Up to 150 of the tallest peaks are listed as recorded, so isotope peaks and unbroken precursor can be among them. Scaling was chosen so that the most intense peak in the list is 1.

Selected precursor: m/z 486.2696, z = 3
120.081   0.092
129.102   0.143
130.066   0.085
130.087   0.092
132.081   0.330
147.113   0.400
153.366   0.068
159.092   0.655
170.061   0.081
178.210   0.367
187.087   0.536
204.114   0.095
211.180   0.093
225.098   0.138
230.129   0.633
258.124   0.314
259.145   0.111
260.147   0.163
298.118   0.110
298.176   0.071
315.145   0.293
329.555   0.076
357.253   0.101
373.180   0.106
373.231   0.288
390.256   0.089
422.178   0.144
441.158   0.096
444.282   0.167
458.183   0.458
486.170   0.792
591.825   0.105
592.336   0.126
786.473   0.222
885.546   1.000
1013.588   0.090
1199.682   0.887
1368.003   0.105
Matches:
1) AWWQVDKVSPIK: 0.99
Formula: C70H105N17O17 | Mass error: -0.3 ppm | Matched intensity: 52% | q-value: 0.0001 | Observed mass: 1455.787 Da | Residues whose order the peaks leave open: A1-W2, W3-Q4, D6-V8, P10-I11
Peak annotations: {"147.113": "y1", "357.253": "y3", "444.282": "y4", "786.473": "y7", "885.546": "y8", "1199.682": "y10", "258.124": "b2", "129.102": "y1-H2O", "130.087": "y1-NH3", "591.825": "y10-NH3^2", "230.129": "a2", "298.176": "internal SPI", "315.145": "internal WQ", "159.092": "imm. W"}

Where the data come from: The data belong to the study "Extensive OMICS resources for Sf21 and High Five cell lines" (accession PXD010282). Species listed for the study: Spodoptera frugiperda and Trichoplusia ni. Sample details: strain: High Five; material: cells; extract: tryptic peptides, high pH reversed-phase prefractionated; method: MaxQuant Andromeda peak list, HCD FTMS. Proteolysis was carried out with trypsin. Peaks come from MaxQuant's processed lists, in which most multiply charged fragments are given as 1+.